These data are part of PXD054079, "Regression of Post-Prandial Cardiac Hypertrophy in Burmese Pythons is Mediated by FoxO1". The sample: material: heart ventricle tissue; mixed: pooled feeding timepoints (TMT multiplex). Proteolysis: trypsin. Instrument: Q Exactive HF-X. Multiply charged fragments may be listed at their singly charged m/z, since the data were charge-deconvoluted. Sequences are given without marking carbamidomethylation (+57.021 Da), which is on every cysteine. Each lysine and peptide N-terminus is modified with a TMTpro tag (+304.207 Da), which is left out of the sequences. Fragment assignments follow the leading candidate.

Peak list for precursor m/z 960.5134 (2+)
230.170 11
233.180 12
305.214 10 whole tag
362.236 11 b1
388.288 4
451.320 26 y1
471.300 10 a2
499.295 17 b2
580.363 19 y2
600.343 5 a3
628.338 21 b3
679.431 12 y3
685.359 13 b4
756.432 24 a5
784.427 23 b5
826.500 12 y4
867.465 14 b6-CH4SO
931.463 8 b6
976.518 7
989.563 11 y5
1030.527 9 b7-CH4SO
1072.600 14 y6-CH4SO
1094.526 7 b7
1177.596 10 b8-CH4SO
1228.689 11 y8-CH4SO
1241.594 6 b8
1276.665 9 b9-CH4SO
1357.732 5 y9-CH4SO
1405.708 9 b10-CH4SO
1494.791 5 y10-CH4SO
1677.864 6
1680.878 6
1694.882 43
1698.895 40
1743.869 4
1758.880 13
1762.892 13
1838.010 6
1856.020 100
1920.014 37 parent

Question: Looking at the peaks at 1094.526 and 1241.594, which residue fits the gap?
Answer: The two peaks differ by 147.068; this matches phenylalanine (F), residue mass 147.068.

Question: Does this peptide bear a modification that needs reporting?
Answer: Yes. Modification(s): oxidation on M6.

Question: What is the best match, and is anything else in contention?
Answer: GHEGVM[Oxidation]YFVEK
Assignment confidence: high

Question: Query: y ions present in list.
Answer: y1, y2, y3, y4 and y5.